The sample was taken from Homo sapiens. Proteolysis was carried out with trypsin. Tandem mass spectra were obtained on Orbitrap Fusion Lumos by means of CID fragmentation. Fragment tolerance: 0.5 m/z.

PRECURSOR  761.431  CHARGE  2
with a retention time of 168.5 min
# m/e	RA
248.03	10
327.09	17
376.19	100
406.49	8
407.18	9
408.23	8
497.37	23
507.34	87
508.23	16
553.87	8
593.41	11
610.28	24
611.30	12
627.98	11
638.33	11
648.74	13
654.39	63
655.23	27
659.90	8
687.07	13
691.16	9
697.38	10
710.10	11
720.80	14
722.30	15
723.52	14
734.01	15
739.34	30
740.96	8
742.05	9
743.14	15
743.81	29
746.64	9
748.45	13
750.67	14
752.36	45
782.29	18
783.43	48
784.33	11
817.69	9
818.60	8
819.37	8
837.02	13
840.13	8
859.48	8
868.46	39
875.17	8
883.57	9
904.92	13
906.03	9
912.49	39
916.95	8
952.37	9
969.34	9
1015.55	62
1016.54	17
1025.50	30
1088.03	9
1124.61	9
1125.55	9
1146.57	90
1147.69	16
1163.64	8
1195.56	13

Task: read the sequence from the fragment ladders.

Precursor m/z 761.431, charge 2+, neutral mass 1520.847 Da.

y-ion series, C-terminus onward, starting at 19.018 (water plus a proton):
y1 376.19: +357.17 = K(+229.16)
y2 507.34: +131.15 = M
y3 654.39: +147.05 = F
y4 783.43: +129.04 = E
y5 912.49: +129.06 = E
y6 1025.50: +113.01 = L/I
y7 1124.61: +99.11 = V
y8 1195.56: +70.95 = A
Taking the last y ion from MH+ leaves 326.29 = perhaps Y + Y

b ladder as read from the N-terminus, with a proton (1.007) as the base:
b? 327.09: +326.08 = perhaps Y + Y
b? 497.37: +170.28 = a gap consistent with A + V, or G + L/I
b? 610.28: +112.91 = L/I
b? 739.34: +129.06 = E
b? 868.46: +129.12 = E
b? 1015.55: +147.09 = F
b? 1146.57: +131.02 = M
MH+ minus water minus the last b ion: 357.27 = K(+229.16)

These singly charged ions give only part of the sequence: <gap 326.08>AVLEEFMK[TMT6plex]. Leu and Ile weigh the same, so both are written L.

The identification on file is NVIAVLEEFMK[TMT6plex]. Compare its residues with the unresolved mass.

- NVI: calculated 326.195, observed 326.08
The peptide's calculated mass is 1520.848 Da.

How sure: firm
Peak labels: {"b3": 327.09, "y1": 376.19, "b5": 497.37, "y2": 507.34, "y2 isotope": 508.23, "b6-NH3": 593.41, "b6": 610.28, "b6 isotope": 611.30, "y3": 654.39, "y3 isotope": 655.23, "b7-NH3": 722.30, "b7": 739.34, "precursor-H2O++": 752.36, "y4": 783.43, "y4 isotope": 784.33, "b8": 868.46, "y5": 912.49, "b9": 1015.55, "b9 isotope": 1016.54, "y6": 1025.50, "y7": 1124.61, "b10": 1146.57, "b10 isotope": 1147.69, "y8": 1195.56}